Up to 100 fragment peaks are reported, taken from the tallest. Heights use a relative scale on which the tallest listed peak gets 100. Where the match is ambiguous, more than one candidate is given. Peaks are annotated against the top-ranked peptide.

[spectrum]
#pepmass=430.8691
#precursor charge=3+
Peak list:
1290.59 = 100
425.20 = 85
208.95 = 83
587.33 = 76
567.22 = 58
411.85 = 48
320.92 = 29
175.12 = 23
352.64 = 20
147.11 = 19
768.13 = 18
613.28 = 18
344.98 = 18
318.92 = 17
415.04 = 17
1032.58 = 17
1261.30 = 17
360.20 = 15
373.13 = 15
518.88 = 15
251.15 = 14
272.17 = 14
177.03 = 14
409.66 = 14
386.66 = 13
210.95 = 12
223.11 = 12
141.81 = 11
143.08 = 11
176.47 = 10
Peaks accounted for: 175.12 = y1; 352.64 = b6++; 360.20 = y3; 409.66 = b7++; 425.20 = precursor-NH3+++; 567.22 = b5; 587.33 = y5; 1290.59 = precursor
Best match: HGENEHNLQGR (99%)
Modifications: none
Error: -0.5 ppm
Explained intensity: 47%
Bond coverage: 5 of 10
Taxon: Homo sapiens

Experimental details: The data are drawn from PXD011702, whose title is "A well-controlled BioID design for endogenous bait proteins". The sample was obtained from Homo sapiens. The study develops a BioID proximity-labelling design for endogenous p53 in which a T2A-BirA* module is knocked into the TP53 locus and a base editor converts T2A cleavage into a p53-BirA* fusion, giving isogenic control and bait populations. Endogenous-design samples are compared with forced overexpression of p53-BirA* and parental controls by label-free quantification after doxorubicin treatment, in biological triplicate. The sample: strain: HCT116; material: cells; treatment: doxorubicin and biotin; dose: doxorubicin 1 µM; biotin 50 µM; time: 24 h; medium: McCoy's 5A with dialyzed FBS; extract: streptavidin enrichment of biotinylated proteins. The peptides come from proteins digested with trypsin. The experiment used Q Exactive as its mass spectrometer. The peak lists were processed by MaxQuant, which moves fragments of known charge to their 1+ m/z.